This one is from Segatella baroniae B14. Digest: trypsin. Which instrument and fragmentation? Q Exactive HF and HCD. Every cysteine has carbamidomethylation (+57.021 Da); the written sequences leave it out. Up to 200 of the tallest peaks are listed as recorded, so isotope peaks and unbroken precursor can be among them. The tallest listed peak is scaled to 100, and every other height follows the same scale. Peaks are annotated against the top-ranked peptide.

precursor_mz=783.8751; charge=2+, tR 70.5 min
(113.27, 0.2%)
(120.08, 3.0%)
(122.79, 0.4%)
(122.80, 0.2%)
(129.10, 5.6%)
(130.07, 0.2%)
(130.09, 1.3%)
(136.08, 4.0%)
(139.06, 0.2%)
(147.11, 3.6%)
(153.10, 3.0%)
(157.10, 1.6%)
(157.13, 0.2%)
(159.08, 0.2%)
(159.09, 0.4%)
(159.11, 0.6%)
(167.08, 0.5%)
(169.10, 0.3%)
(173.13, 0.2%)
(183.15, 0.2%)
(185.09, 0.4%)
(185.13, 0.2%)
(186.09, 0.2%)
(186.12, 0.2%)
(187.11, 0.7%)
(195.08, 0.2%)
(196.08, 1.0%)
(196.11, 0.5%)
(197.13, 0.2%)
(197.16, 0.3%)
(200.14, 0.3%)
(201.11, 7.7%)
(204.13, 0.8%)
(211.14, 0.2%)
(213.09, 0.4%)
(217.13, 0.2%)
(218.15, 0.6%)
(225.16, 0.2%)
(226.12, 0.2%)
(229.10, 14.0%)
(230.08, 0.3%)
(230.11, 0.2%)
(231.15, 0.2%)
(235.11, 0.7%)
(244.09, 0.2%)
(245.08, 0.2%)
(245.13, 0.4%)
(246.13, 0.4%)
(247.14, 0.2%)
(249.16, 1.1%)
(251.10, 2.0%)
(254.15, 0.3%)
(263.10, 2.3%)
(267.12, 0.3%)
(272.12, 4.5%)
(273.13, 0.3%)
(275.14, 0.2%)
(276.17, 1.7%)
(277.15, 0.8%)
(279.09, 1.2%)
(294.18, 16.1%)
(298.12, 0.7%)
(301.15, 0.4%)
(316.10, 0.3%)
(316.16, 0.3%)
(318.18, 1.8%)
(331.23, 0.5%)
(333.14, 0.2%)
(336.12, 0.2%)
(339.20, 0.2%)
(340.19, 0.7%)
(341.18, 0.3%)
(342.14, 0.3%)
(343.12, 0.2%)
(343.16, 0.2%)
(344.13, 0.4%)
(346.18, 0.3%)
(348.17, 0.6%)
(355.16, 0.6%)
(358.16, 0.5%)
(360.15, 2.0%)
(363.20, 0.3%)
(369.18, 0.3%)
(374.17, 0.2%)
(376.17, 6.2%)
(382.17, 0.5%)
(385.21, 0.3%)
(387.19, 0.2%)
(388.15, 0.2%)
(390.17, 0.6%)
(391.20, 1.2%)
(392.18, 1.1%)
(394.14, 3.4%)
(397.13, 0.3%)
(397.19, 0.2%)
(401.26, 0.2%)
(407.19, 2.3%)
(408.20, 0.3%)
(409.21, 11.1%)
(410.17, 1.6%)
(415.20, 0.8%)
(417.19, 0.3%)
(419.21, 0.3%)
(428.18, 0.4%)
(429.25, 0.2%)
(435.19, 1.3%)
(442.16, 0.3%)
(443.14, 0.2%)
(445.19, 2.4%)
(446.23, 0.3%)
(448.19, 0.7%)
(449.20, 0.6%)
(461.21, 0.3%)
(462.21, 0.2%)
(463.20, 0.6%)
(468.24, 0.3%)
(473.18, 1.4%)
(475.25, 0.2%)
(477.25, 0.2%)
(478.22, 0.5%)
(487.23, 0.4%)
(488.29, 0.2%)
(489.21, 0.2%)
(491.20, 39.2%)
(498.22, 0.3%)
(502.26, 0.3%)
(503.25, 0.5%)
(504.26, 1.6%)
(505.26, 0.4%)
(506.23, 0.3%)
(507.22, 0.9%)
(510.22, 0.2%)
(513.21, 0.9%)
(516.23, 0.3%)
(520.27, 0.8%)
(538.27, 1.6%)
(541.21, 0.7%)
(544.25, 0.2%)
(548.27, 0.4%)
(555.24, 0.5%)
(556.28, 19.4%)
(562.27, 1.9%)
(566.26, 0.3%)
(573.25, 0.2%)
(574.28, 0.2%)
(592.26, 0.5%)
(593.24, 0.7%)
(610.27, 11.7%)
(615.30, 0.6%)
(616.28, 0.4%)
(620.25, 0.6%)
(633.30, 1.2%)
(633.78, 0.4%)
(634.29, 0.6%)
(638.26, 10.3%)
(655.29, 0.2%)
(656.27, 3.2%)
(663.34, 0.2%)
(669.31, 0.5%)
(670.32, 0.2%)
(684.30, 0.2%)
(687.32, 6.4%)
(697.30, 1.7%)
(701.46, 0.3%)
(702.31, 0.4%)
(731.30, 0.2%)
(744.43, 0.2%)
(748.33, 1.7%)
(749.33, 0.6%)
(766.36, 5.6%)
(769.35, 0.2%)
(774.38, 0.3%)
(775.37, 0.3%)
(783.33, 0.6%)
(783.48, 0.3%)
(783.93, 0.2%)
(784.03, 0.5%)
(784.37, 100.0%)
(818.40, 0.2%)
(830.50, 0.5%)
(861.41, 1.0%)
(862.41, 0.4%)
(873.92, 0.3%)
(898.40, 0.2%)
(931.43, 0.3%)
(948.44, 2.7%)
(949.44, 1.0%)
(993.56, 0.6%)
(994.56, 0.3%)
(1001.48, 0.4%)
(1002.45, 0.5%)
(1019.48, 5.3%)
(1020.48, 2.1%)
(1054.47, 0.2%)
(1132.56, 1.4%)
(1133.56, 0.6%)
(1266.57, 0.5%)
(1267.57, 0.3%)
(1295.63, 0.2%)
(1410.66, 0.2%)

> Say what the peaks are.
147.11	y1
204.13	y2
318.18	y3
504.26	y4
633.30	y5
748.33	y6
861.41	y7
948.44	y8
1019.48	y9
1132.56	y10
1295.63	y11
1410.66	y12
157.10	b2
272.12	b3
435.19	b4
548.27	b5
130.09	y1-NH3
186.12	y2-H2O
187.11	y2-NH3
301.15	y3-NH3
487.23	y4-NH3
615.30	y5-H2O
616.28	y5-NH3
731.30	y6-NH3
1001.48	y9-H2O
1002.45	y9-NH3
129.10	a2
407.19	a4
520.27	a5
136.08	Imm-Y
159.09	Imm-W
273.13	b3 13C
408.20	a4 13C
749.33	y6 13C
862.41	y7 13C
949.44	y8 13C
1020.48	y9 13C
1133.56	y10 13C

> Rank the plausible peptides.
1. GVDYIASLDEWNGK [99%]

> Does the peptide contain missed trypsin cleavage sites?
Zero missed sites.

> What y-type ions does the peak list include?
y1, y2, y3, y4, y5, y6, y7, y8, y9, y10, y11 and y12.

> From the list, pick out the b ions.
b2, b3, b4 and b5.